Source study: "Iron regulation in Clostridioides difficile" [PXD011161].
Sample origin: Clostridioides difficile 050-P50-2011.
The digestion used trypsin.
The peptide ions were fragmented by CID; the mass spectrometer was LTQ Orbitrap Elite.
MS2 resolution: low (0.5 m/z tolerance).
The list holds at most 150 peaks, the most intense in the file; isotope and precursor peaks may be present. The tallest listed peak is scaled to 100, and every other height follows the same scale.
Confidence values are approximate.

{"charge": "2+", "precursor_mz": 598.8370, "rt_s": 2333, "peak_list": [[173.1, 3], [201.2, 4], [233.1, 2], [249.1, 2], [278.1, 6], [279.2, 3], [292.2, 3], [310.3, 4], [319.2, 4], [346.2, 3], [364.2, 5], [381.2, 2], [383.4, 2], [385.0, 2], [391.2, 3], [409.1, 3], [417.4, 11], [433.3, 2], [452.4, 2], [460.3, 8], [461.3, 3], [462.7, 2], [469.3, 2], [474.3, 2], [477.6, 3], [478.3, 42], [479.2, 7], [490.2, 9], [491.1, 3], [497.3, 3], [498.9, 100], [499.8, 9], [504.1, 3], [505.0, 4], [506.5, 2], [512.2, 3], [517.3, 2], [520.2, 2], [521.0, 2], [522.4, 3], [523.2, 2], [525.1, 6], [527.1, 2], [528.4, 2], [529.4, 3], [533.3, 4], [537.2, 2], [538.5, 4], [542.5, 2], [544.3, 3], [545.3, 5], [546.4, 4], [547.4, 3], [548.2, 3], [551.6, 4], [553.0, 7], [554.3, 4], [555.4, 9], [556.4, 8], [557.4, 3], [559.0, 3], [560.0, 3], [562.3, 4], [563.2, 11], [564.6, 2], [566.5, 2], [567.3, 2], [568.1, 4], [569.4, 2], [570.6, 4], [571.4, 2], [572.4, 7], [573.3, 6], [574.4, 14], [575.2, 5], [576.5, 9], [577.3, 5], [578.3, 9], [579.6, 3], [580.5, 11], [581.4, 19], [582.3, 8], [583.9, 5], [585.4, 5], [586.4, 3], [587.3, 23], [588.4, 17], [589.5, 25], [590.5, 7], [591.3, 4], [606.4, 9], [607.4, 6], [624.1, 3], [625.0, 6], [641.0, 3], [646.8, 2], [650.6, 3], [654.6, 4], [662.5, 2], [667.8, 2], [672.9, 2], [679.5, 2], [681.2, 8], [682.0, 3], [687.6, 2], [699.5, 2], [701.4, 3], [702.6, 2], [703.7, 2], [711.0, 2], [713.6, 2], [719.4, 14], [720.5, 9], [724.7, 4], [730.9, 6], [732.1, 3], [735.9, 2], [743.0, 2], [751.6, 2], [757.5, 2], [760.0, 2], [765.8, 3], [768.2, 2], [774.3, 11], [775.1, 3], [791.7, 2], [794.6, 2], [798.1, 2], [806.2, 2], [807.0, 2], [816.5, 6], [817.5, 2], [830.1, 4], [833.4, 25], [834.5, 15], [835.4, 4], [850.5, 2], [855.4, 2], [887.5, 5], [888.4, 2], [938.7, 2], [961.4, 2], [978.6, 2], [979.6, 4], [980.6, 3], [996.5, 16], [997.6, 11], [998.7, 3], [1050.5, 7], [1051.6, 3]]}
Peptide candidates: {"SLYNIKPAYK": 0.99}
Chemical formula: C57H89N13O15; Calculated mass: 1195.6601 Da; Precursor error: -0.6 ppm; Backbone bonds with an ion: 6 of 9; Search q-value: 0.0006; Measured neutral mass: 1195.659 Da
What each peak is: a2 = 173.1, b2 = 201.2, b3-H2O = 346.2, y7++ = 417.4, y4-H2O or b4-H2O = 460.3, y4 or b4 = 478.3, y8++ = 498.9, y9++ = 555.4, b5-NH3 = 574.4, b5-NH3 13C = 575.2, y5 = 606.4, y6 or b6 = 719.4, y7 = 833.4, y7 13C = 834.5, b8 = 887.5, b8 13C = 888.4, y8 = 996.5, y8 13C = 997.6, b9 = 1050.5, b9 13C = 1051.6